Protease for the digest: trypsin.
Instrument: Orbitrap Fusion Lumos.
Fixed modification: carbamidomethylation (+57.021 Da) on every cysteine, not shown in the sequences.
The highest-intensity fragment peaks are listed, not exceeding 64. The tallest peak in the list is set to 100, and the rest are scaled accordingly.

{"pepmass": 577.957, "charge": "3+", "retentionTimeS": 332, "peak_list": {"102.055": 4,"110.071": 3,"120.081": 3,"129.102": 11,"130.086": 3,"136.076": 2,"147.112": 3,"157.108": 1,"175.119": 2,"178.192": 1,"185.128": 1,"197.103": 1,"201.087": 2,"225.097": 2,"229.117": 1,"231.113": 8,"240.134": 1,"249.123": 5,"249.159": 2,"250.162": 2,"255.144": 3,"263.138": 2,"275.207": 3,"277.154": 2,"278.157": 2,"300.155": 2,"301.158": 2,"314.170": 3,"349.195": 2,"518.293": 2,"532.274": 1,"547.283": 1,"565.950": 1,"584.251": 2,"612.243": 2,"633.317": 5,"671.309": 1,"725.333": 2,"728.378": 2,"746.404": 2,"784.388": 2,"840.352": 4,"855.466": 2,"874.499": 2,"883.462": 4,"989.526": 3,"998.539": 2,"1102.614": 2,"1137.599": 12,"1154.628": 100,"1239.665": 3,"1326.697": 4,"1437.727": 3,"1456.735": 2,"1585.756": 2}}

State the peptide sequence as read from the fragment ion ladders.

The precursor's neutral mass is 1730.849 Da, given m/z 577.957 and charge 3+.

y series, read from the C-terminus, starting from water plus a proton (19.018):
y1 147.112: +128.094 = K
y2 275.207: +128.095 = K
y4 518.293: +243.086 = possibly D + Q, or E + N, or G + W
y5 633.317: +115.024 = D
y6 746.404: +113.087 = L/I
y7 874.499: +128.095 = K
y8 989.526: +115.027 = D
y9 1102.614: +113.088 = L/I
y10 1239.665: +137.051 = H
y11 1326.697: +87.032 = S
Step from the final y ion to the whole peptide (MH+): 405.16 = unidentified residues

Putting the steps together: <gap 405.16>SHLDKLD<gap 243.086>KK. This is not a full sequence. L stands for leucine or isoleucine, which have the same mass.

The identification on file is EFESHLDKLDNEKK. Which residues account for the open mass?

405.16: EFE, 405.154 by calculation
243.086: NE, 243.086 by calculation
Whole peptide: calculated 1730.848 Da, measured 1730.849.

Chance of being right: 99%
Annotation:
y1+ 147.112
y2+ 275.207
y4+ 518.293
y5+ 633.317
y6+ 746.404
y7+ 874.499
y8+ 989.526
y9+ 1102.614
y10+ 1239.665
y11+ 1326.697
y12++ 728.378
b13+ 1585.756
y1-H2O+ 129.102
y1-NH3+ 130.086
y12-H2O+ 1437.727
b5-H2O+ 612.243
b6-H2O+ 725.333
b7-H2O+ 840.352
a1+ 102.055
a2+ 249.123
immonium H 110.071
immonium F 120.081